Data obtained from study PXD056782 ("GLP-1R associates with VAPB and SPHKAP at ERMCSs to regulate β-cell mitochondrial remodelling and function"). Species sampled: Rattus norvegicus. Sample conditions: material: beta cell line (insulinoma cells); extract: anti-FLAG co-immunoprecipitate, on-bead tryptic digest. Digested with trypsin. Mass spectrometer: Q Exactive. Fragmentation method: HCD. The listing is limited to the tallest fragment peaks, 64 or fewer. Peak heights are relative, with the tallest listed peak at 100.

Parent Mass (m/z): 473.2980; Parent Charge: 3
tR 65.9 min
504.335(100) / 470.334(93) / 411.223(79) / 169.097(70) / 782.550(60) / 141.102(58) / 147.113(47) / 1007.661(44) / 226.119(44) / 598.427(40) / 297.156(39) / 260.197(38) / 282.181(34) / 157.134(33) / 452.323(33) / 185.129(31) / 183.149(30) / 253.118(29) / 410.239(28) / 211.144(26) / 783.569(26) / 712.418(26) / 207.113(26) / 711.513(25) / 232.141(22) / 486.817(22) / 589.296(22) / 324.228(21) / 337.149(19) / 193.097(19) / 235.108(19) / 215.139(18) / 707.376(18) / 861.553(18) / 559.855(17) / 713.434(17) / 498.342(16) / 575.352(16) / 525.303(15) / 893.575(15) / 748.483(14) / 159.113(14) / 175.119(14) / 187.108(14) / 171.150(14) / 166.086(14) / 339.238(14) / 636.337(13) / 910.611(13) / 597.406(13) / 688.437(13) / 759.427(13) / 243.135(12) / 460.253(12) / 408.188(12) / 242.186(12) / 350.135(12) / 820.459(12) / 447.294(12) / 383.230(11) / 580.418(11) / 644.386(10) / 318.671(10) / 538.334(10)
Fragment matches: y1 (147.11); y2 (260.20); y4 (470.33); y5 (598.43); y6 (711.51); y7 (782.55); y8 (910.61); y9 (1007.66); y9(2+) (504.34); b2 (169.10); b3 (282.18); b4 (411.22); b6 (636.34); b7 (707.38); b8 (820.46); y2-H2O (242.19); y4-H2O (452.32); y8-NH3 (893.58); y8-NH3(2+) (447.29); y10-H2O(2+) (559.86); a2 (141.10); a4 (383.23); int(AL-CO) (157.13); int(PI-CO) (183.15); int(AL) (185.13); int(PI) (211.14); int(LE-CO) (215.14); int(PQ) (226.12); int(LE) (243.14); int(PQA) (297.16); int(PIL) (324.23); int(IKP) (339.24); int(PQAI) (410.24); int(PQAIK) (538.33)
Call: PALEPQAIKPILK, probability 99%
Mods: none
Molecular formula: C67H116N16O17
Mass error: +1.2 ppm
Explained intensity: 70%
Bonds covered: 10 of 12
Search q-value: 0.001
Measured neutral mass: 1416.872 Da